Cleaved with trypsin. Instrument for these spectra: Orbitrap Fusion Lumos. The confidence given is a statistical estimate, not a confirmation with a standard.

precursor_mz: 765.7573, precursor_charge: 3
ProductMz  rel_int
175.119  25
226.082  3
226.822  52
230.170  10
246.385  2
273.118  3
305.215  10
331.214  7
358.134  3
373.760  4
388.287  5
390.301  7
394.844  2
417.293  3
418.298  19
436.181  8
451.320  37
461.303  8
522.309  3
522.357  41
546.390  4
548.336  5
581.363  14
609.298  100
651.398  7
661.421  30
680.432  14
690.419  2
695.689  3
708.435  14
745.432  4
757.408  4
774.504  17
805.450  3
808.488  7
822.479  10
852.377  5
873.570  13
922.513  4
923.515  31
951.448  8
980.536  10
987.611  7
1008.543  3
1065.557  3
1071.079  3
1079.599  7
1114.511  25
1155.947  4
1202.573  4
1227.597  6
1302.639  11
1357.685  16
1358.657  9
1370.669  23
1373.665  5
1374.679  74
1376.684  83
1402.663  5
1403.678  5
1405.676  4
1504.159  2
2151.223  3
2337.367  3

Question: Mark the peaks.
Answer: 522.357 is y2, 451.320 is y1, 661.421 is b3, 774.504 is b4, 708.435 is y3, 873.570 is b5, 305.215 is intact tag, 822.479 is y4, 987.611 is b6, 331.214 is b3++, 1405.676 is y10-NH3, 546.390 is b2, 1065.557 is y7, 805.450 is y4-NH3, 1008.543 is y6, 358.134 is int(NQD)

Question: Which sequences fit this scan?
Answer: LK[+304.2071]DLVNQDGGENWAK[+304.2071]
Confidence in the match: firm

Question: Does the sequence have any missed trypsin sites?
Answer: 1, on the C-terminal side of K2.

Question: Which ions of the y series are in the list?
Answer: y1, y2, y3, y4, y6 and y7.